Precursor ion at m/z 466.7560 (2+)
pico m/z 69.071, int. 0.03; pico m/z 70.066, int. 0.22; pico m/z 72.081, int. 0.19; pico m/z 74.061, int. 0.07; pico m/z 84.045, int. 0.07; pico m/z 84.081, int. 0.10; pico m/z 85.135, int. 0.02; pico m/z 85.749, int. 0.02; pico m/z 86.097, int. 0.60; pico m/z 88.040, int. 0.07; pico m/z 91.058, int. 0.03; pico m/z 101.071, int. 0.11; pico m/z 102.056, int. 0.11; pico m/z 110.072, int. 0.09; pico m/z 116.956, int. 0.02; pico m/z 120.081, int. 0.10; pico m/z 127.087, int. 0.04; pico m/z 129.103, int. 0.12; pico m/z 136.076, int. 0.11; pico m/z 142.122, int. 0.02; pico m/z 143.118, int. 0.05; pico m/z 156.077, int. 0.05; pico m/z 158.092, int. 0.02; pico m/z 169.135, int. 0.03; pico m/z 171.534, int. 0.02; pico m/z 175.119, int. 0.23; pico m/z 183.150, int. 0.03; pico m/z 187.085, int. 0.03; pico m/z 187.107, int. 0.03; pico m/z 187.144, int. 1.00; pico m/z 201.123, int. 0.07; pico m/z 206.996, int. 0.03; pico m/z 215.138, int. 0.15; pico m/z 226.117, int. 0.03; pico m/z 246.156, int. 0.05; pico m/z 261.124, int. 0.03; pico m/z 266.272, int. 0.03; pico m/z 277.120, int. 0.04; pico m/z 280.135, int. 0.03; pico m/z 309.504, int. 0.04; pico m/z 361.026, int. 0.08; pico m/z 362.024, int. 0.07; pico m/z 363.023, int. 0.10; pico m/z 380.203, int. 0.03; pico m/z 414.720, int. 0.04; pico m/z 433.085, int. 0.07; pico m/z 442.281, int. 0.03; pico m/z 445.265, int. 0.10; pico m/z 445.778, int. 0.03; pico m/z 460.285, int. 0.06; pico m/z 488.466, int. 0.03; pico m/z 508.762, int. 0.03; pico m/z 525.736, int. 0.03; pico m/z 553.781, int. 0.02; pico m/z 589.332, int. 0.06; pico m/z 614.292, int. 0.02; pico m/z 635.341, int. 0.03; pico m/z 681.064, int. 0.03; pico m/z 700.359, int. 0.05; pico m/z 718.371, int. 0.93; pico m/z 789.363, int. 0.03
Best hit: TIEETLAR
ID confidence: near certain, 98%
Chemical formula: C39H69N11O15
Calculated mass: 931.4975 Da
Share of listed intensity explained: 57%
Neutral mass: 931.497 Da
Labelled peaks: 74.06 a1; 84.05 imm E-H2O; 86.10 imm L/I; 102.06 imm E; 158.09 y1-NH3; 175.12 y1; 187.14 a2; 215.14 b2; 246.16 y2; 442.28 y4-H2O; 460.29 y4; 589.33 y5; 700.36 y6-H2O; 718.37 y6

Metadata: Taxonomy: Pseudomonas aeruginosa BWHPSA046. The sample: strain: PAO1; material: total cell lysate; extract: streptavidin enrichment of desthiobiotin-clicked proteins. Peptides were produced with trypsin as the protease. Measured on Q Exactive Plus. Processing: isotope clusters collapsed and converted to charge 1; other peaks left as measured.